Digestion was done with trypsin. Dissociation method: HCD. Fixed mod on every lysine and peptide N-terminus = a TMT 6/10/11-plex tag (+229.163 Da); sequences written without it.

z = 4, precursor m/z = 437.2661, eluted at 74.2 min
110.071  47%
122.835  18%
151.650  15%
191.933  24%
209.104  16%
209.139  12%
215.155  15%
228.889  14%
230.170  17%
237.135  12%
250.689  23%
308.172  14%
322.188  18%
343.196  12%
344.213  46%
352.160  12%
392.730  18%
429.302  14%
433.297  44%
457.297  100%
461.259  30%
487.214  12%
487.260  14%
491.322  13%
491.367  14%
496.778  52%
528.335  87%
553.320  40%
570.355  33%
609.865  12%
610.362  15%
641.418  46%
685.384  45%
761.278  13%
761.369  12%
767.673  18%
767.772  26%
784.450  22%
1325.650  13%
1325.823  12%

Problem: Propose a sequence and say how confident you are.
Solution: NIAIIAHVDHGK (0.99)

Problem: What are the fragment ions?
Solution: immonium H 110.07, int. AH 209.10, int. HV-CO 209.14, cleaved tag 230.17, int. HV 237.14, int. AHV 308.17, int. IAH 322.19, y4++ 343.20, b1+ 344.21, int. HVD 352.16, y5++ 392.73, a2+ 429.30, y2+ 433.30, b2+ 457.30, y6++ 461.26, y7++ 496.78, b3+ 528.34, y8++ 553.32, y3+ 570.36, y9++ 609.87, y9++ isotope 610.36, b4+ 641.42, y4+ 685.38, y5+ 784.45

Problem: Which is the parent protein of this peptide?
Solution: Large ribosomal subunit assembly factor BipA (bipA, A0A179XS54), residues 9 to 20; the same sequence is also encoded elsewhere (other genes: 1).